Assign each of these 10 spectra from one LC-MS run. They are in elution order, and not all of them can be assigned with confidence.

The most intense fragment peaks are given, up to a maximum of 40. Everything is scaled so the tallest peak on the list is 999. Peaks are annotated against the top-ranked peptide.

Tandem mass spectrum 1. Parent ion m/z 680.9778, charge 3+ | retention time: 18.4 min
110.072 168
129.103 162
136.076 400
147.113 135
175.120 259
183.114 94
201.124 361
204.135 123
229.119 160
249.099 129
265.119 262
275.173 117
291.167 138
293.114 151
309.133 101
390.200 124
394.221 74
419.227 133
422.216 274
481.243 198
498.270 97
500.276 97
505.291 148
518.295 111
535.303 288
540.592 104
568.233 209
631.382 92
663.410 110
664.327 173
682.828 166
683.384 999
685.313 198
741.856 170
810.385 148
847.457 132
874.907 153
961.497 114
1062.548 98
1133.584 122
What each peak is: 175.120 = y1 +R, 505.291 = y3 +KW[Oxidation], 685.313 = y10++, 741.856 = y11++ +L, 810.385 = y12++ +H, 540.592 = y12+++, 874.907 = y13++ +E, 293.114 = b2 +YE, 265.119 = a2, 110.072 = imm. H, 136.076 = imm. Y
Match: YEEHLYERDEGDKW[Oxidation]R - 40% or other - 60%

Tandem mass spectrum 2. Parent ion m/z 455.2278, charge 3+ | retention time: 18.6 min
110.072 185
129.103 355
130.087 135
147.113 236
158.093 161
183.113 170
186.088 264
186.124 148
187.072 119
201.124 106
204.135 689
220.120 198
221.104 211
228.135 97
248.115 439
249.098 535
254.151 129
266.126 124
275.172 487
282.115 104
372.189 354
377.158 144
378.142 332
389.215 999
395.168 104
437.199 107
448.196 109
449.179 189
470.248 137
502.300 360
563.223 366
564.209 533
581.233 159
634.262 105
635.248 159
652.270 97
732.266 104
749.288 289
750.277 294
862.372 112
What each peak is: none made
Match: no peptide assigned

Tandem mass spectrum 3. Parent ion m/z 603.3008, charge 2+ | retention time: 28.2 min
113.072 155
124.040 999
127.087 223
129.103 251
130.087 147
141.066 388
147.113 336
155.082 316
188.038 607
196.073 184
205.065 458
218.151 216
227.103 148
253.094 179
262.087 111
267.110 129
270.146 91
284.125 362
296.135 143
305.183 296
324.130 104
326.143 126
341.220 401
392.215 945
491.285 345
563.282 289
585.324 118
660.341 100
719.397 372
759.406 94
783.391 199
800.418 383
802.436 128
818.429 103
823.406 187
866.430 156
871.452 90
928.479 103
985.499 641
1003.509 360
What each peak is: 147.113 = y1 +K, 341.220 = y3 +PP, 660.341 = y6 +TM[Oxidation]A, 823.406 = y7 +Y, 155.082 = b2 +GP, 284.125 = b3 +Q[Deamidated], 129.103 = y1-H2O, 130.087 = y1-NH3, 759.406 = y7-CH4SO, 127.087 = a2
Match: GPQ[Deamidated]VYTM[Oxidation]APPK - 99%
Calculated monoisotopic mass: 1204.5798 Da
Bonds covered: 6 of 10
Residues whose order the peaks leave open: G1-P2, T6-A8

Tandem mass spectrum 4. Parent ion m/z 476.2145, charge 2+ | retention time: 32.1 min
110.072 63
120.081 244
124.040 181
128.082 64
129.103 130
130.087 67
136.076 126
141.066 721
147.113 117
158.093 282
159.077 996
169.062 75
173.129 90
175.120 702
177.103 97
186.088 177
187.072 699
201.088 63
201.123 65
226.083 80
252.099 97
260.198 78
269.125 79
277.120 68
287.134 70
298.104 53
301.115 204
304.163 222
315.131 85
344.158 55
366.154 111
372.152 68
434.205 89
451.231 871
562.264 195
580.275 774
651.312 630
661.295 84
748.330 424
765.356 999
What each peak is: 175.120 = y1 +R, 304.163 = y2 +E, 451.231 = y3 +F, 580.275 = y4 +E, 651.312 = y5 +A, 765.356 = y6 +N, 187.072 = b2 +GE, 301.115 = b3 +N, 372.152 = b4 +A, 158.093 = y1-NH3, 287.134 = y2-NH3, 434.205 = y3-NH3, 562.264 = y4-H2O, 748.330 = y6-NH3, 169.062 = b2-H2O, 159.077 = a2, 344.158 = a4, 186.088 = internal NA, 201.088 = internal AE, 277.120 = internal EF, 315.131 = internal ENA, 120.081 = imm. F
Match: GENAEFER - 99%
Calculated monoisotopic mass: 950.4094 Da
Bonds covered: 6 of 7
Residues whose order the peaks leave open: G1-E2

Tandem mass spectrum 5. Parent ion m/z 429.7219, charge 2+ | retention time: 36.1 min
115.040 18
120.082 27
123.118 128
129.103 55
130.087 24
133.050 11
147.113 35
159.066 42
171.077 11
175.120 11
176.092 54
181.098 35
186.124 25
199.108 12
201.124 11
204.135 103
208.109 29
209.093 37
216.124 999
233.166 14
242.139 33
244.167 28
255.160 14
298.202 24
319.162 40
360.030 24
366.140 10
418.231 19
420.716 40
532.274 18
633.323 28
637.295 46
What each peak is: 147.113 = y1 +K, 204.135 = y2 +G, 319.162 = y3 +D, 418.231 = y4 +V, 532.274 = y5 +N, 633.323 = y6 +T, 129.103 = y1-H2O, 130.087 = y1-NH3, 186.124 = y2-H2O, 208.109 = b2-H2O, 209.093 = b2-NH3, 637.295 = b6-H2O, 420.716 = parent-H2O++
Match: QPTNVDGK - 99%
Calculated monoisotopic mass: 857.4243 Da
Bonds covered: 6 of 7
Residues whose order the peaks leave open: Q1-P2

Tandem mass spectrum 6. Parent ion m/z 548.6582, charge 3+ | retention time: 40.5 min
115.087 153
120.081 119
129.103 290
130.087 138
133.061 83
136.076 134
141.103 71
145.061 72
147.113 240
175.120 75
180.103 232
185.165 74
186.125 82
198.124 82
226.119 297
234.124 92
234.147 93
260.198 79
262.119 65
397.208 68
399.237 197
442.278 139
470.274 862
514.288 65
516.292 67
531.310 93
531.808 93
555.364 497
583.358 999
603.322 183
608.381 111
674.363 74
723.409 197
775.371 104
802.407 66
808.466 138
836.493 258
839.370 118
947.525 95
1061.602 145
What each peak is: 147.113 = y1 +K, 260.198 = y2 +L, 608.381 = y4 +K[Carbamidomethyl]Y, 723.409 = y5 +D, 836.493 = y6 +I, 1061.602 = y8 +PQ, 531.310 = y8++, 399.237 = b3 +RIE, 470.274 = b4 +A, 583.358 = b5 +I, 808.466 = b7 +PQ, 129.103 = y1-H2O, 130.087 = y1-NH3, 947.525 = y7-NH3, 442.278 = a4, 555.364 = a5, 198.124 = internal PQ-CO, 226.119 = internal PQ, 136.076 = imm. Y, 531.808 = y8++ isotope
Match: RIEAIPQIDK[Carbamidomethyl]YLK - 75% or other - 25%

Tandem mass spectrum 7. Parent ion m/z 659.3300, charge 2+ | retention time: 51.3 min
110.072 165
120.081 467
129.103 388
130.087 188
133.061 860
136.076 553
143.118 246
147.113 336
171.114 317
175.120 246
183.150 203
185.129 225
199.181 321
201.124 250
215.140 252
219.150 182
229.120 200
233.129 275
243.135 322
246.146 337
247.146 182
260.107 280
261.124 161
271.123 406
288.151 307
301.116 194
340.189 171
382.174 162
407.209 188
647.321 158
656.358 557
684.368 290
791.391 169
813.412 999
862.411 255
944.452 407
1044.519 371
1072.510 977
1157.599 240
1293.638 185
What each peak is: 133.061 = y1 +N, 246.146 = y2 +I, 288.151 = b2 +MR, 684.368 = b5 +PWL, 813.412 = b6 +E, 407.209 = b6++, 944.452 = b7 +M, 1072.510 = b8 +Q, 229.120 = y2-NH3, 271.123 = b2-NH3, 1044.519 = a8
Match: MRPWLEMQIN - 99%
Calculated monoisotopic mass: 1316.6369 Da
Bonds covered: 6 of 9
Residues whose order the peaks leave open: M1-R2, P3-L5

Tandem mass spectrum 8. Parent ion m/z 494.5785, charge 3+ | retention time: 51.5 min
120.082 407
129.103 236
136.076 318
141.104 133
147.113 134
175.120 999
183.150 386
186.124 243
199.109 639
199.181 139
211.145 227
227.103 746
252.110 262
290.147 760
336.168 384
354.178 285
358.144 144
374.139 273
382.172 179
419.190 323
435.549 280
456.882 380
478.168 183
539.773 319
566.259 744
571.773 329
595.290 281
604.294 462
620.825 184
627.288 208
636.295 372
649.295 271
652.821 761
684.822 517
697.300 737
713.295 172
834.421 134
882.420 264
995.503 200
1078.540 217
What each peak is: 175.120 = y1 +R, 290.147 = y2 +D, 419.190 = y3 +E, 566.259 = y4 +F, 697.300 = y5 +M, 882.420 = y6 +K[Carbamidomethyl], 995.503 = y7 +L, 571.773 = y8++ +M[Oxidation], 636.295 = y9++ +E, 684.822 = y10++ +P, 456.882 = y10+++, 211.145 = b2 +LP, 1078.540 = y8-CH4SO, 539.773 = y8-CH4SO++, 604.294 = y9-CH4SO++, 627.288 = y9-H2O++, 652.821 = y10-CH4SO++, 183.150 = a2, 199.109 = internal PE-CO, 227.103 = internal PE, 374.139 = internal PEM[Oxidation], 120.082 = imm. F
Match: LPEM[Oxidation]LK[Carbamidomethyl]MFEDR - 75% or other - 25%

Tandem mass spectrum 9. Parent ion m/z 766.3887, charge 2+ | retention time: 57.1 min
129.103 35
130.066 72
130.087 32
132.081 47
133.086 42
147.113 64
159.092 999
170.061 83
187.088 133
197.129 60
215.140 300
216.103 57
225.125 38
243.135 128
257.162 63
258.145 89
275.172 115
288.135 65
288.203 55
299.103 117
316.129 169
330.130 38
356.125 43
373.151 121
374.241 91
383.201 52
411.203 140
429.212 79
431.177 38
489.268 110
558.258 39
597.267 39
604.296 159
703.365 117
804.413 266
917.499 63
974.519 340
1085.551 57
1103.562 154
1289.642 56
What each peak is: 147.113 = y1 +K, 275.172 = y2 +Q, 374.241 = y3 +V, 489.268 = y4 +D, 604.296 = y5 +D, 703.365 = y6 +V, 804.413 = y7 +T, 917.499 = y8 +L, 974.519 = y9 +G, 1103.562 = y10 +E, 1289.642 = y11 +W, 243.135 = b2 +EL, 429.212 = b3 +W, 558.258 = b4 +E, 129.103 = y1-H2O, 130.087 = y1-NH3, 257.162 = y2-H2O, 258.145 = y2-NH3, 1085.551 = y10-H2O, 225.125 = b2-H2O, 411.203 = b3-H2O, 597.267 = b5-H2O, 215.140 = a2, 288.135 = internal WE-CO, 316.129 = internal WE, 330.130 = internal VDD, 373.151 = internal WEG, 431.177 = internal TVDD, 159.092 = imm. W
Match: ELWEGLTVDDVQK - 99%
Calculated monoisotopic mass: 1530.7566 Da
Bonds covered: 11 of 12
Residues whose order the peaks leave open: E1-L2

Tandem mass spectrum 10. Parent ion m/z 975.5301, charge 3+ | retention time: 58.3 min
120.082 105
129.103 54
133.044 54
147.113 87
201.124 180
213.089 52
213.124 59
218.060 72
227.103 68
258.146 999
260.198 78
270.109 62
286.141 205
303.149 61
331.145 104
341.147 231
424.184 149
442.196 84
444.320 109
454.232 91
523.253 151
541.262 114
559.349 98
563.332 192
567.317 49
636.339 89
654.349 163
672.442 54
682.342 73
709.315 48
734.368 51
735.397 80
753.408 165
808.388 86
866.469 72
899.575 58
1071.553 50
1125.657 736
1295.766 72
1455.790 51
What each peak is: 147.113 = y1 +K, 260.198 = y2 +L, 444.320 = y4 +AL, 559.349 = y5 +D, 1125.657 = y10, 563.332 = y10++, 1295.766 = y12 +GI, 1455.790 = y13 +C[Carbamidomethyl], 286.141 = b2 +[Carbamidomethyl]-DI, 129.103 = y1-H2O, 709.315 = b7-H2O, 808.388 = b8-H2O, 258.146 = a2, 201.124 = internal TV, 213.089 = internal PD, 218.060 = internal C[Carbamidomethyl]G, 227.103 = internal PE, 270.109 = internal PDG, 331.145 = internal GLC[Carbamidomethyl], 341.147 = internal PEN, 442.196 = internal PDGAT, 454.232 = internal IPEN, 541.262 = internal PDGATV, 567.317 = internal PENLI, 682.342 = internal PENLID, 120.082 = imm. F, 133.044 = imm. C(cam)
Match: [Carbamidomethyl]-DIPDGATVLVGGFGLC[Carbamidomethyl]GIPENLIDALLK - 30% or D[Carbamidomethyl]IPDGATVLVGGFGLC[Carbamidomethyl]GIPENLIDALLK - 10% or other - 60%

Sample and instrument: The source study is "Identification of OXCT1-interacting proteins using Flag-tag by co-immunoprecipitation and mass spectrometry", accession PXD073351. The sample comes from Homo sapiens. The study asks how the ketone body enzyme OXCT1, which enters the nucleus after glucose deprivation, acts in liver cancer cells and affects immunotherapy response. Flag-tagged OXCT1 or empty vector was expressed in Huh7 cells with or without glucose deprivation, and interacting proteins were identified by Flag immunoprecipitation and mass spectrometry. Sample conditions: strain: Huh7; material: cells; extract: Flag immunoprecipitate, in-gel trypsin digest. The proteins were cleaved with trypsin. Instrument: Q Exactive HF-X, HCD.